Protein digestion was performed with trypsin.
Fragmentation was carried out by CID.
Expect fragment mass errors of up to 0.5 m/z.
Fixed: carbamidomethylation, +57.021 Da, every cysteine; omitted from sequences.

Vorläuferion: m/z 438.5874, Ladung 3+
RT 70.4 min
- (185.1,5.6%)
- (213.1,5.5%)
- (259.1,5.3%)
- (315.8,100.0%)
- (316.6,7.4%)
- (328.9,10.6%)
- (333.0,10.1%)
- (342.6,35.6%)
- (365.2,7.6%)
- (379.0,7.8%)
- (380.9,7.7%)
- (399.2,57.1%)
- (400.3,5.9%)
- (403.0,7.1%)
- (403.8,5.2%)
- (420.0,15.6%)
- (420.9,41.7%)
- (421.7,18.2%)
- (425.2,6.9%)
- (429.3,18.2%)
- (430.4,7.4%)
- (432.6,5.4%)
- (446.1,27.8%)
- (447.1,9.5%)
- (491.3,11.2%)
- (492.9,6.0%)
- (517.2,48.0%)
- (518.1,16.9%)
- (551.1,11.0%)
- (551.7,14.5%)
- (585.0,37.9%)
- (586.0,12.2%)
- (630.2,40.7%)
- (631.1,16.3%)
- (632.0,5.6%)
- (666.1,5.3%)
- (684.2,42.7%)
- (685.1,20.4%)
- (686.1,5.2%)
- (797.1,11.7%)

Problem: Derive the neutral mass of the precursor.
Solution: 1312.740 Da, found by subtracting 1.00728 from the m/z and multiplying the difference by 3.

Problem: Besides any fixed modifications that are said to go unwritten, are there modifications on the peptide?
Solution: No, there is none to report.

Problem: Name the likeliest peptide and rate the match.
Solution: IVADEGVLALWK 99%

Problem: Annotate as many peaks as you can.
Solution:
| m/z | ion |
|---|---|
| 333.0 | y2 |
| 446.1 | y3 |
| 517.2 | y4 |
| 259.1 | y4^2 |
| 630.2 | y5 |
| 315.8 | y5^2 |
| 365.2 | y6^2 |
| 551.7 | y10^2 |
| 213.1 | b2 |
| 585.0 | b6 |
| 684.2 | b7 |
| 342.6 | b7^2 |
| 399.2 | b8^2 |
| 491.3 | b10^2 |
| 666.1 | b7-H2O |
| 185.1 | a2 |
| 432.6 | prec-H2O^3 |
| 447.1 | y3+i |
| 518.1 | y4+i |
| 586.0 | b6+i |
| 631.1 | y5+i |
| 685.1 | b7+i |

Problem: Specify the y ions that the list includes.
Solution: y2, y3, y4, y5, y6 and y10.

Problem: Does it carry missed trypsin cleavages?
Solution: None present.

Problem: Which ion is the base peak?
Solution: m/z 315.8 corresponds to y5^2, i.e. the last 5 residues (LALWK), charge 2+.